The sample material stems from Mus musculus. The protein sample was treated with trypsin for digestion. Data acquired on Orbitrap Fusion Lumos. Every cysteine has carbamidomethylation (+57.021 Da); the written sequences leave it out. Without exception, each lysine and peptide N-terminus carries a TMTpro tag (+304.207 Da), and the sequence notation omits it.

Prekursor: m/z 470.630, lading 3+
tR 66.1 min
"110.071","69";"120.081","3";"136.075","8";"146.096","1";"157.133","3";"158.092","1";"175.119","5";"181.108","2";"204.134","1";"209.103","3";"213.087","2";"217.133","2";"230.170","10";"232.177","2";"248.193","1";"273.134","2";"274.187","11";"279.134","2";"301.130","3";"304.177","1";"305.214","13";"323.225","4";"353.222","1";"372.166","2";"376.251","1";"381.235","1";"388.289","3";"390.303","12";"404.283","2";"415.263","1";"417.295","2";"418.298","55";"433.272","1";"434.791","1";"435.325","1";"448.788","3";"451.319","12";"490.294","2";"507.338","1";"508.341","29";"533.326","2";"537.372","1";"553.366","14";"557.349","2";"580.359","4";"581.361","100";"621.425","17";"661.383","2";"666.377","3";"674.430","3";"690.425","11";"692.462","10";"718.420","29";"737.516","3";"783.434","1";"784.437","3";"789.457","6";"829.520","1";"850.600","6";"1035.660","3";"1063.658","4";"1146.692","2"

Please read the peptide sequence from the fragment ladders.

For the precursor at m/z 470.630 in charge state 3+, the neutral mass is 1408.868 Da.

Starting from water plus a proton (19.018), the y series reads from the C-terminus:
y1 451.319: +432.301 = K(+304.21)
y2 508.341: +57.022 = G
y3 621.425: +113.084 = L/I
y4 692.462: +71.037 = A
y5 829.520: +137.058 = H
From the final y ion to the whole peptide (MH+): 580.36 = tentatively L/I + Y, after taking off the terminal +304.21, order unknown

b fragments, read from the N-terminus, starting with one proton (1.007):
b1 418.298: +417.291 = L/I with the terminal +304.21
b2 581.361: +163.063 = Y
b3 718.420: +137.059 = H
b4 789.457: +71.037 = A
Mass difference, last b ion to MH+ minus H2O: 602.41 = a stretch that the mass alone does not identify

The assignment is LYHALGK, and calculation gives its mass as 1408.869 Da. The mass differences alone cannot distinguish L from I.

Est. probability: 99%
Ions assigned: 110.071 = immonium H, 136.075 = immonium Y, 181.108 = HA-CO internal, 209.103 = HA internal, 273.134 = YH-CO internal, 301.130 = YH internal, 305.214 = whole tag, 372.166 = YHA internal, 390.303 = a1+, 415.263 = y5++, 418.298 = b1+, 451.319 = y1+, 508.341 = y2+, 553.366 = a2+, 581.361 = b2+, 621.425 = y3+, 690.425 = a3+, 692.462 = y4+, 718.420 = b3+, 789.457 = b4+, 829.520 = y5+